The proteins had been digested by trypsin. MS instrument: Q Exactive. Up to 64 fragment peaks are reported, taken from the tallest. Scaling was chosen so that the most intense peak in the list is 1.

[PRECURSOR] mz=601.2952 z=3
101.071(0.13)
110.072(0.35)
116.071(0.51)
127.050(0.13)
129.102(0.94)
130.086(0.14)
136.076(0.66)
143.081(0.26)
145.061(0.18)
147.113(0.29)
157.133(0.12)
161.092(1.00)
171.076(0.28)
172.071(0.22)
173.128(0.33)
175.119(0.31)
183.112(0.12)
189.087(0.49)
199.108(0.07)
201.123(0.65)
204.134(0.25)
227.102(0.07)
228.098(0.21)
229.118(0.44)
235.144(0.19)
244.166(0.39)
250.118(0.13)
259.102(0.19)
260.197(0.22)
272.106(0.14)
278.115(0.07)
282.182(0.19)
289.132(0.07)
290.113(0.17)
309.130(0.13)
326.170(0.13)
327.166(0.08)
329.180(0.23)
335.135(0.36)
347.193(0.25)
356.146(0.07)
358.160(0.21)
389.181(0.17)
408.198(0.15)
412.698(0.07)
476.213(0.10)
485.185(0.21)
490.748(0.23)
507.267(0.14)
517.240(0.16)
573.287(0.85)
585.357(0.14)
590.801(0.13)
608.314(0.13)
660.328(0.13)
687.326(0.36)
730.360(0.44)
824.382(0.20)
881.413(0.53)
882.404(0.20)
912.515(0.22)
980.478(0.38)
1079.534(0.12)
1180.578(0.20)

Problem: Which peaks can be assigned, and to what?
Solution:
a2 161.09
y1-H2O 129.10
y5 573.29
Imm-Y 136.08
int(VT) 201.12
y8 881.41
b2 189.09
y9 980.48
int(GNY) 335.14
y6 687.33
Imm-H 110.07
int(VT-CO) 173.13
y1 147.11
b2-H2O 171.08
y3 347.19
y2 204.13
y9^2 490.75
y3-H2O 329.18
int(GN) 172.07
b3-H2O 228.10
y7 824.38
y11 1180.58
int(SGN) 259.10
int(SG) 145.06
int(VGHN) 408.20
y1-NH3 130.09
int(NY-CO) 250.12
int(GHN) 309.13
y11^2 590.80
int(SG-H2O) 127.05
y10 1079.53
int(VT-H2O) 183.11
int(NY) 278.12
int(PE) 227.10
y7^2 412.70
int(PE-CO) 199.11

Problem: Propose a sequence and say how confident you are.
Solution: TSGNYVTVVGHNPEE[Methyl]GK
ID confidence: highly likely, 90%
Next best: -

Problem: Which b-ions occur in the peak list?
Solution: b2.

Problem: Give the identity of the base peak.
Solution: What appears at m/z 161.092 is a2, namely the first 2 residues (TS), charge 1+, minus CO.

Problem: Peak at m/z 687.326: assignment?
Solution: m/z 687.326 corresponds to y6, i.e. the last 6 residues (NPEEGK), charge 1+.

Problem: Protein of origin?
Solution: 60S ribosomal protein L2 (NCU00413, Q7RVQ9), residues 129 to 145.